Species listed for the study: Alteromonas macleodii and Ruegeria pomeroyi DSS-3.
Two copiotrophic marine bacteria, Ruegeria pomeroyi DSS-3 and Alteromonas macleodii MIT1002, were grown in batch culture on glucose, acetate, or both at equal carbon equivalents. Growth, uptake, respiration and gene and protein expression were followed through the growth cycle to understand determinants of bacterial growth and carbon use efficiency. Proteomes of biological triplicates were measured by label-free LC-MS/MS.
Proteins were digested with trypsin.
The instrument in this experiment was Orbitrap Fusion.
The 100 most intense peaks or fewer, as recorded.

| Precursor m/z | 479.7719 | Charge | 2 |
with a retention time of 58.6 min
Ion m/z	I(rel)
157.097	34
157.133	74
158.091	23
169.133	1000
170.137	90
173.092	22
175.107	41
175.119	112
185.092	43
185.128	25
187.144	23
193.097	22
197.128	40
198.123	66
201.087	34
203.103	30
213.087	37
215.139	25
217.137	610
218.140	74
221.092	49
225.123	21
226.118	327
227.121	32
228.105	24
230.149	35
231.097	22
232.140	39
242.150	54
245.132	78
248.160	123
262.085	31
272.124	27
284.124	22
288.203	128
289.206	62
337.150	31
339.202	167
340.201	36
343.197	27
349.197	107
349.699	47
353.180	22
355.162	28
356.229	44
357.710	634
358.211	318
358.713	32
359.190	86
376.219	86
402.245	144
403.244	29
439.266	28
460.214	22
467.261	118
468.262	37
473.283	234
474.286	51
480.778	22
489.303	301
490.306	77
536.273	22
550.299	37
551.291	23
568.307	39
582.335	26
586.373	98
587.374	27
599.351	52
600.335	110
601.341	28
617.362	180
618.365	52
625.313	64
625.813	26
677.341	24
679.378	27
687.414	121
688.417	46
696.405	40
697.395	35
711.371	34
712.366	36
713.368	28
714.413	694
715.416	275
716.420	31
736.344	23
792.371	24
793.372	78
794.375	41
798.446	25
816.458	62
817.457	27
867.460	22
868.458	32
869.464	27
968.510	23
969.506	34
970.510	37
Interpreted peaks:
158.091 → y1-NH3
175.119 → y1
232.140 → y2
272.124 → b3
355.162 → b4-H2O
402.245 → y4
473.283 → y5
474.286 → y5 M+1
586.373 → y6
587.374 → y6 M+1
687.414 → y7
688.417 → y7 M+1
798.446 → y8-H2O
816.458 → y8
817.457 → y8 M+1
Match: AAETLAGIGR, high
Chemical formula: C40H71N13O14 | Calculated monoisotopic mass: 957.5243 Da | Precursor mass error: +5.1 ppm | Share of listed intensity explained: 12% | Cleavages seen: 7 of 9 | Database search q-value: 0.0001 | Source protein: Mycothiol-dependent maleylpyruvate isomerase metal-binding domain-containing protein (SPO0581, Q5LVW4) | Location: 65-74 | Protein's organism: Ruegeria pomeroyi | Measured neutral mass: 957.529 Da | Residues whose order the peaks leave open: G7-I8
Apparently also in the isolation window: LMPQLQTK, 2+, precursor 479.77. Ions: b2 245.132, y2 248.160, y3 376.219, y4 489.303, y5 617.362, y6 714.413